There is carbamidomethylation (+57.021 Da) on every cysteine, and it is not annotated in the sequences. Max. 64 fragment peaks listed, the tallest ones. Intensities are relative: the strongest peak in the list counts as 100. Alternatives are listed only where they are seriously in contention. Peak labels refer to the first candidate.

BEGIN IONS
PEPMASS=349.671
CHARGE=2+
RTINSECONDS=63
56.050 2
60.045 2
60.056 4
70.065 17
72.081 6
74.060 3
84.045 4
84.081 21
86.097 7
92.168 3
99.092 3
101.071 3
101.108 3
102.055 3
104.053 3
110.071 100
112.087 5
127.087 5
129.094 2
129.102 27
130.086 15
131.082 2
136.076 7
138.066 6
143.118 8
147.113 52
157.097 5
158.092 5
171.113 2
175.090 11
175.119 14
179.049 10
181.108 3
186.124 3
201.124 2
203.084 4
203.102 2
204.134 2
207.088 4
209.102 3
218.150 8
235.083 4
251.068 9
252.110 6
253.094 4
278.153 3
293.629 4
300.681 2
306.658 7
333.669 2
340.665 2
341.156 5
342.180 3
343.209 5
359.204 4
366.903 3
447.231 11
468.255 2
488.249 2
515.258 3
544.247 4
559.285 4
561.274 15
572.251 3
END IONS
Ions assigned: 175.12 y1 +R | 447.23 y5 | 561.27 y6 +N | 252.11 b2 +HN | 158.09 y1-NH3 | 544.25 y6-NH3 | 235.08 b2-NH3 | 340.67 parent-H2O++ | 341.16 parent-NH3++ | 74.06 imm(T) | 110.07 imm(H) | 112.09 imm(R-NH3)
Top candidate: HNGTGGR
Chance of being right: 90%
Could also be: nothing close
Theoretical neutral mass: 697.3256 Da
Share of listed intensity explained: 35%
Backbone bonds with an ion: 3 of 6
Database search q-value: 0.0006
Neutral mass: 697.327 Da
Residues whose order the peaks leave open: G3-G6

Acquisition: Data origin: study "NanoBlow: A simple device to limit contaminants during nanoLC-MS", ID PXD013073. In terms of species, the sample is from Mus musculus. Recorded for this sample: material: brain tryptic digest; dose: 500 ng peptide injected. Cleavage enzyme: trypsin. Precursors were fragmented using HCD; instrument: Q Exactive.